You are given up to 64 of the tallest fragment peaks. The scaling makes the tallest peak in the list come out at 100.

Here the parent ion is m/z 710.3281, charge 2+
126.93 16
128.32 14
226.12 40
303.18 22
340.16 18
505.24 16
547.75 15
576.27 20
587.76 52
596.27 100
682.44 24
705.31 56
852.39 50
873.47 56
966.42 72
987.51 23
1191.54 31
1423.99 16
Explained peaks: 303.18 y3 +GAR, 505.24 y5 +SD, 576.27 y6 +A, 705.31 y7 +E, 852.39 y8 +F, 966.42 y9 +N, 547.75 y10²⁺ +Q, 1191.54 y11 +P, 596.27 y11²⁺, 587.76 y11-NH3²⁺, 226.12 internal-PQ
Top candidate: LDPQNFEASDGAR (99%)
PTMs: none; Chemical formula: C59H90N18O23; Monoisotopic mass: 1418.6426 Da; Intensity explained: 74%; Backbone bonds with an ion: 8 of 12; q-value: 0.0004; Protein: Alpha/beta hydrolase (CPZ25_019210, A0A4P9CCE6); Location: 4-16; Neutral mass: 1418.642 Da; Residues the ladder does not order: L1-D2, S9-D10, G11-R13

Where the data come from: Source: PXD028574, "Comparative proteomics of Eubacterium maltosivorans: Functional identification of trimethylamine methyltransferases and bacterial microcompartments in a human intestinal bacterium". Sample source (organism): Eubacterium maltosivorans. Protease for the digest: trypsin. Instrument: Orbitrap Exploris 480 (fragmentation by HCD).